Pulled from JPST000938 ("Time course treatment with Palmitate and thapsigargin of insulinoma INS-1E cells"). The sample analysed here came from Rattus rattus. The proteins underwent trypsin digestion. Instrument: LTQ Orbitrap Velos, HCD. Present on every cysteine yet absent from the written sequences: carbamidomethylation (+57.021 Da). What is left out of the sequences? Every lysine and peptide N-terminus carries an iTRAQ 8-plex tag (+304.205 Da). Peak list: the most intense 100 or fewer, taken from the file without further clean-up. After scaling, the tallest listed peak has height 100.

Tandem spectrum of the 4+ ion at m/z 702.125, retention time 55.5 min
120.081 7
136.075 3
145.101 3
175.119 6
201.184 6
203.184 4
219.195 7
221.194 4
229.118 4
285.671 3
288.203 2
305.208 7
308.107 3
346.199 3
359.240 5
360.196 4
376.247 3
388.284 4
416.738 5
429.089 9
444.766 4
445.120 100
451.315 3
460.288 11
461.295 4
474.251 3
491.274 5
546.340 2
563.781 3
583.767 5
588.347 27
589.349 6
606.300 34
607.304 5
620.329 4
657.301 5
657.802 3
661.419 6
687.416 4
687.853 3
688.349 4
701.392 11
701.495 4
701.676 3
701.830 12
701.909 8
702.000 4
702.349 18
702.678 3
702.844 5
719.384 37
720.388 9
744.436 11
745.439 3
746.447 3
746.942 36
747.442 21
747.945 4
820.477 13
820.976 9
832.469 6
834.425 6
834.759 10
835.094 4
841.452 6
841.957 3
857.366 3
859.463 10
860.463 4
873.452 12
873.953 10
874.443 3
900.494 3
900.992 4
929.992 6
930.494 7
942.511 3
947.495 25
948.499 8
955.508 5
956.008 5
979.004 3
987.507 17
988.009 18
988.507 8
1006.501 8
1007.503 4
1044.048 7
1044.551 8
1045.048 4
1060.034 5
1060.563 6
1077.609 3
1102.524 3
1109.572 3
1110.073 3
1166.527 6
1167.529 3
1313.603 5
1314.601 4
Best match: ADDILDLKFCM(+15.99)DGVQTALR
Estimated confidence: high
Modified residues: oxidation on M11 | Formula: C107[13C]14H201N31[15N]2O38S2 | Matched intensity: 65% | Backbone bonds with an ion: 18 of 18 | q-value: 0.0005 | From protein: Conserved oligomeric Golgi complex subunit 4 (Cog4, A6IZ72) | Precursor neutral mass: 2804.471 Da | Order not fixed by the main ion series: none
Matched peaks:
  175.119 y1
  288.203 y2
  359.240 y3
  460.288 y4
  588.347 y5
  687.416 y6
  744.436 y7
  859.463 y8
  1006.501 y9
  1166.527 y10
  583.767 y10++
  1313.603 y11
  657.301 y11++
  873.452 y12++
  929.992 y13++
  620.329 y13+++
  987.507 y14++
  1044.048 y15++
  376.247 b1
  491.274 b2
  606.300 b3
  719.384 b4
  832.469 b5
  947.495 b6
  746.942 b8++
  820.477 b9++
  900.494 b10++
  1060.034 b13++
  1109.572 b14++
  285.671 y5-H2O++
  841.452 y8-H2O
  942.511 y9-CH4SO
  1102.524 y10-CH4SO
  955.508 y14-CH4SO++
  979.004 y14-NH3++
  229.118 int. DI
  308.107 int. FC
  661.419 int. DLK
  305.208 whole tag
  461.295 y4 isotope
  589.349 y5 isotope
  607.304 b3 isotope
  657.802 y11++ isotope
  720.388 b4 isotope
  745.439 y7 isotope
  746.447 y7 2nd isotope
  747.442 b8++ isotope
  747.945 b8++ 2nd isotope
  820.976 b9++ isotope
  860.463 y8 isotope
  873.953 y12++ isotope
  874.443 y12++ 2nd isotope
  900.992 b10++ isotope
  930.494 y13++ isotope
  948.499 b6 isotope
  956.008 y14-CH4SO++ isotope
  988.009 y14++ isotope
  988.507 y14++ 2nd isotope
  1007.503 y9 isotope
  1044.551 y15++ isotope
  1045.048 y15++ 2nd isotope
  1110.073 b14++ isotope
  1167.529 y10 isotope
  1314.601 y11 isotope